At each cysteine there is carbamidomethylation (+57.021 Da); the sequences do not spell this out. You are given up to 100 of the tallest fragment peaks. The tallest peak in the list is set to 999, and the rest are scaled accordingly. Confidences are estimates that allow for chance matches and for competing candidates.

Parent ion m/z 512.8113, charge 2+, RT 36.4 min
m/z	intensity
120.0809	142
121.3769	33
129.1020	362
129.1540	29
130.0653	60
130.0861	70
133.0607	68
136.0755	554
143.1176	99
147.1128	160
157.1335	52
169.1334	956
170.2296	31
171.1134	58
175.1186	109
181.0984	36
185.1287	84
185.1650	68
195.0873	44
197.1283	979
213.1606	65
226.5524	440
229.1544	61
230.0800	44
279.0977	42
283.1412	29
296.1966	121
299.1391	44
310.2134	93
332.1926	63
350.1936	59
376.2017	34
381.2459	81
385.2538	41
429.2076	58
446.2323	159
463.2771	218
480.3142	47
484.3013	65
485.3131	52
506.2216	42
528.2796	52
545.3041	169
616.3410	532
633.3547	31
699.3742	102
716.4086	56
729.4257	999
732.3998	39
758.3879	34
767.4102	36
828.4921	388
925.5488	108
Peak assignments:
129.1020,y1-H2O
130.0861,y1-NH3
143.1176,AV-CO internal
147.1128,y1
157.1335,IA-CO internal
169.1334,a2
171.1134,AV internal
185.1287,IA internal
185.1650,VI-CO internal
197.1283,b2
213.1606,VI internal
296.1966,b3
310.2134,PVI internal
332.1926,y3
429.2076,y4-NH3
446.2323,y4
463.2771,y9 2+
480.3142,b5
528.2796,y5-NH3
545.3041,y5
616.3410,y6
729.4257,y7
828.4921,y8
925.5488,y9
Proposed peptide: VPVIAVNNAK
Probability: 99%
Also possible: none
Mods: none; Chemical formula: C46H81N13O13; Monoisotopic mass: 1023.6077 Da; Intensity explained: 71%; Cleavages seen: 8 of 9; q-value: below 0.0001; Species: Fervidobacterium pennivorans; Precursor neutral mass: 1023.608 Da

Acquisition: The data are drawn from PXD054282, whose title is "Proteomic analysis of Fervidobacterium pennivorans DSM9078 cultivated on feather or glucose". Taxon: Fervidobacterium pennivorans DSM 9078. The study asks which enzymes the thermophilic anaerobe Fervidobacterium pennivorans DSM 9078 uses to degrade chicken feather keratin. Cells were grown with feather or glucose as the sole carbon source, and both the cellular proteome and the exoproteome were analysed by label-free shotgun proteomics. Peptides were generated by digestion with trypsin. The data come from Orbitrap Exploris 480.